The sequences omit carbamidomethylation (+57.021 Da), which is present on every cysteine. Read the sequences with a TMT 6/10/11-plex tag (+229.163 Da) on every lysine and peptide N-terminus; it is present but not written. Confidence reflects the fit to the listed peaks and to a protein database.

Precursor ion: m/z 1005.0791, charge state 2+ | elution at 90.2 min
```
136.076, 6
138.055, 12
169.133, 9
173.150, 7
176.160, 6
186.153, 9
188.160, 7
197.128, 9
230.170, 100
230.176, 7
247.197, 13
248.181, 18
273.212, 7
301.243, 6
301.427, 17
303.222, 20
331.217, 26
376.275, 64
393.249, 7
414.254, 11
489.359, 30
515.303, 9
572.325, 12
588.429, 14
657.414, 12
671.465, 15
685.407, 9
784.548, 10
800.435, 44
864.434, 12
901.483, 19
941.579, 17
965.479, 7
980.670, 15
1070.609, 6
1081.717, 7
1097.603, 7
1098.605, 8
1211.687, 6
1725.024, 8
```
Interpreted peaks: 376.275 [y1 +K], 489.359 [y2 +I], 588.429 [y3 +V], 331.217 [b1 +T], 864.434 [b6], 965.479 [b7 +T], 671.465 [y4-CH4SO], 784.548 [y5-CH4SO], 980.670 [y7-CH4SO], 1081.717 [y8-CH4SO], 414.254 [b2-CH4SO], 515.303 [b3-CH4SO], 572.325 [b4-CH4SO], 685.407 [b5-CH4SO], 800.435 [b6-CH4SO], 901.483 [b7-CH4SO], 1097.603 [b9-CH4SO], 303.222 [a1], 230.170 [whole tag], 1098.605 [b9-CH4SO iso1]
Candidates:
1) TM(+15.99)TGLDTPVLM(+15.99)VIK (highly likely, 90%)
Calculated monoisotopic mass: 2008.1354 Da | Precursor error: +4.1 ppm | Backbone bonds with an ion: 6 of 13 | Source protein: Oxidation resistance protein 1 (Oxr1, Q4KMM3)

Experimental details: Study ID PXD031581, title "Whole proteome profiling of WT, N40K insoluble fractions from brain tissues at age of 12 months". Taxon: Mus musculus. Recorded for this sample: run type: fraction series; material: hippocampus; time: 12 months of age; extract: RIPA-insoluble fraction (8 M urea, 2% SDS); tmt mix: wild type and N40K transgenic; fraction: 28. Protease used: trypsin. Setup: Q Exactive HF, HCD.